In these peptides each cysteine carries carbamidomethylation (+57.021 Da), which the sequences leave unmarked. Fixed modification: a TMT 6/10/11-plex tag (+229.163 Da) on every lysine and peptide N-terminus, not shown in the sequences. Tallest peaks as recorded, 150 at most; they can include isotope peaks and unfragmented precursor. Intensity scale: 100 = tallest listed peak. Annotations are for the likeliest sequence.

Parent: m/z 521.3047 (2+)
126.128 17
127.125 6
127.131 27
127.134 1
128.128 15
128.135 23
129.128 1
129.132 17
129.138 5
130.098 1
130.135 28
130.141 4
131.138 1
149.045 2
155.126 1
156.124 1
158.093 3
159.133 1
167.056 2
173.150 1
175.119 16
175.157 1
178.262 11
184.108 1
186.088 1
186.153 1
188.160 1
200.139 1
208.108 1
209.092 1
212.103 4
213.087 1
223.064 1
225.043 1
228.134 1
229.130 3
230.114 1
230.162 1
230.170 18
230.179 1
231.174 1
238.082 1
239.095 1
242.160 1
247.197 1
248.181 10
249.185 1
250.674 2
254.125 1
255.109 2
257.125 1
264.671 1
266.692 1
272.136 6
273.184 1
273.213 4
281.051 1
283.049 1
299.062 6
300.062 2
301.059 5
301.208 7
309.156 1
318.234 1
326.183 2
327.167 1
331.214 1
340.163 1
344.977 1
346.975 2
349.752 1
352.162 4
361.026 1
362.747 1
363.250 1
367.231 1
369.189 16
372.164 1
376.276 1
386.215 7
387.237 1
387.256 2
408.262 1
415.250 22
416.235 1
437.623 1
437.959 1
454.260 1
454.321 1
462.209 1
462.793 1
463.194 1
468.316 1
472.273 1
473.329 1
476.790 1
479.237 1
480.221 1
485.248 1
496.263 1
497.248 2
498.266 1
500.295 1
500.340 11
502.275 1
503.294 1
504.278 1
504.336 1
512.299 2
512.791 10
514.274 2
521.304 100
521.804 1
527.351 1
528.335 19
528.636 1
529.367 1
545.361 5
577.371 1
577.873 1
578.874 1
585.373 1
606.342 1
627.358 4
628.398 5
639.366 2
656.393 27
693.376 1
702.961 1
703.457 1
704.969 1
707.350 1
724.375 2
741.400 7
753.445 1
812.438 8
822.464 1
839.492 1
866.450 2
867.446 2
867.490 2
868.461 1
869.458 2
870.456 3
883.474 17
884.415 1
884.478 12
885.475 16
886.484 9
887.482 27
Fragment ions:
175.119  y1 +R
386.215  y3 +PN
514.274  y4 +Q
627.358  y5 +I
741.400  y6 +N
301.208  b1 +A
415.250  b2 +N
528.335  b3 +I
656.393  b4 +Q
753.445  b5 +P
867.490  b6 +N
158.093  y1-NH3
272.136  y2-NH3
369.189  y3-NH3
496.263  y4-H2O
497.248  y4-NH3
724.375  y6-NH3
639.366  b4-NH3
273.213  a1
387.256  a2
500.340  a3
628.398  a4
839.492  a6
512.299  p-H2O 2+
512.791  p-NH3 2+
521.304  p 2+
184.108  int. PN-CO
200.139  int. NI-CO
212.103  int. PN
228.134  int. NI
340.163  int. QPN
230.170  intact tag
126.128  reporter
127.125  reporter
127.131  reporter
127.134  reporter
128.128  reporter
128.135  reporter
129.128  reporter
129.132  reporter
129.138  reporter
130.135  reporter
130.141  reporter
131.138  reporter
231.174  intact tag M+1
521.804  p 2+ M+1
Possible peptides:
* ANIQPNR (prob. 0.99)
Formula: C41[13C]4H77N14[15N]O13
Calculated mass: 1040.5930 Da
Mass error: +1.8 ppm
Intensity explained: 67%
Backbone bonds with an ion: 6 of 6
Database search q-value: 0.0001
Species: Cricetulus griseus
Neutral mass: 1040.595 Da
Residues the ladder does not order: none

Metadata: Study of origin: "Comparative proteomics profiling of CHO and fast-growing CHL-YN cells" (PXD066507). In terms of species, the sample is from Cricetulus griseus. The sample: tmt channels: CHO-K1-IgG cells, CHL-YN-IgG cells, lung tissue (triplicates); fraction: 24. Digestion: trypsin. Acquisition: HCD on Orbitrap Fusion Lumos.